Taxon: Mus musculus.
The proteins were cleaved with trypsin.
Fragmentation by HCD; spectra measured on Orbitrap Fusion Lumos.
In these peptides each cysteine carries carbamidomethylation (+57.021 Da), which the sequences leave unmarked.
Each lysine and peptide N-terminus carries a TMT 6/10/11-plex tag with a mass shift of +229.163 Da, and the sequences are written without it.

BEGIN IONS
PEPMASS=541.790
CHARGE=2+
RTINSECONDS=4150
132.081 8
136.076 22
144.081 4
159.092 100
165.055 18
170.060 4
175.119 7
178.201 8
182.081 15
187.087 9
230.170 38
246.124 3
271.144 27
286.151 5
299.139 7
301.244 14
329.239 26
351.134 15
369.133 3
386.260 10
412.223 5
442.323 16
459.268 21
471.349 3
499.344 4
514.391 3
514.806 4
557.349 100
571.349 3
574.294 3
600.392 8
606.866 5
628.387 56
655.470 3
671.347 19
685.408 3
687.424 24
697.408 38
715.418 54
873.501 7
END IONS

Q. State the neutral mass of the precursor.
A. 1081.565 Da, the result of (m/z minus 1.00728) times 2.

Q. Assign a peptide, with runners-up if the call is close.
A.
* VLDASWY	0.99

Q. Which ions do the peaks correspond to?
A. 182.081 is y1, 329.239 is b1, 442.323 is b2, 557.349 is b3, 628.387 is b4, 715.418 is b5, 697.408 is b5-H2O, 301.244 is a1, 600.392 is a4, 687.424 is a5, 136.076 is Y immonium, 159.092 is W immonium, 230.170 is cleaved tag

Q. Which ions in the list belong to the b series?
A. b1, b2, b3, b4 and b5.

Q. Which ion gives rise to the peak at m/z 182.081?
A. The peak at m/z 182.081 is y1: the last residue (Y), charge 1+.

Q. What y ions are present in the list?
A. y1.